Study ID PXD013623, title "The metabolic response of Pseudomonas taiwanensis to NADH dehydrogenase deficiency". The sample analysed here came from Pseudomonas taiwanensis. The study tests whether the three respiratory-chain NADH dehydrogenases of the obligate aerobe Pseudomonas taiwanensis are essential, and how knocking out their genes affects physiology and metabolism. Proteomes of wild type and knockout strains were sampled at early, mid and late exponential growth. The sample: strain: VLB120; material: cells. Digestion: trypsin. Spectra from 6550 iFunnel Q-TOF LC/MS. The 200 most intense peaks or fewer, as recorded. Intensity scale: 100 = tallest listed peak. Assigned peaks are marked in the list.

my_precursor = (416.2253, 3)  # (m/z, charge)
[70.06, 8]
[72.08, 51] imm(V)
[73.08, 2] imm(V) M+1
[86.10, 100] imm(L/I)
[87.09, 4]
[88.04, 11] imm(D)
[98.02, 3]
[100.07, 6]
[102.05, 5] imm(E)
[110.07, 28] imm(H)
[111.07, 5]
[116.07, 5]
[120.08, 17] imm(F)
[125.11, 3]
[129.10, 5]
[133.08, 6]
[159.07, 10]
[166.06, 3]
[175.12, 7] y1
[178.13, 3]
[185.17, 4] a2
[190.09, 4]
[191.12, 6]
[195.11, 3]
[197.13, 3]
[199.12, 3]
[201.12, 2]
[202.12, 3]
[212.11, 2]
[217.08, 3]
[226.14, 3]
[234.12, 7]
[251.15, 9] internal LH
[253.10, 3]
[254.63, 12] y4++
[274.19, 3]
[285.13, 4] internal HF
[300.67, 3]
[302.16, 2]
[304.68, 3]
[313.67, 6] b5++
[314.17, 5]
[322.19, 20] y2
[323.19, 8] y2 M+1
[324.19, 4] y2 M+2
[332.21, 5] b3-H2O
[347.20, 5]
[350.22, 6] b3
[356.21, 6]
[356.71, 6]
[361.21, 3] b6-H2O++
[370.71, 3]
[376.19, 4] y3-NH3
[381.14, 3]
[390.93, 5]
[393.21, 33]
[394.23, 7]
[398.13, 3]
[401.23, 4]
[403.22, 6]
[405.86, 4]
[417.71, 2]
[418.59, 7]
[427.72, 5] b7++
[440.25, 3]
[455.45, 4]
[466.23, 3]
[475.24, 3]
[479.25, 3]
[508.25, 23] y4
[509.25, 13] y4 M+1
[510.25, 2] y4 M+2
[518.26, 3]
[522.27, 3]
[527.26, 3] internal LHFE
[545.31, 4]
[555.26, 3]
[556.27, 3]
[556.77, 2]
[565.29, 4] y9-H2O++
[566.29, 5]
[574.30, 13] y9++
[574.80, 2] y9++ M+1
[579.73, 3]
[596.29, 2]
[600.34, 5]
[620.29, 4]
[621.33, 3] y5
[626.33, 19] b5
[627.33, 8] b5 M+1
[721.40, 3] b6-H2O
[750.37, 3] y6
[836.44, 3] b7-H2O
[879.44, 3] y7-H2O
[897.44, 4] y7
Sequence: VLHFEIDAFR
Estimated confidence: 90%
Other contenders: none in contention
Bonds covered: 8 of 9 | From protein: 3-isopropylmalate dehydratase small subunit (leuD, A0ABR6VD09) | Protein positions: 166-175 | Organism: Pseudomonas taiwanensis | Measured neutral mass: 1245.654 Da | Order taken from the database: L2-H3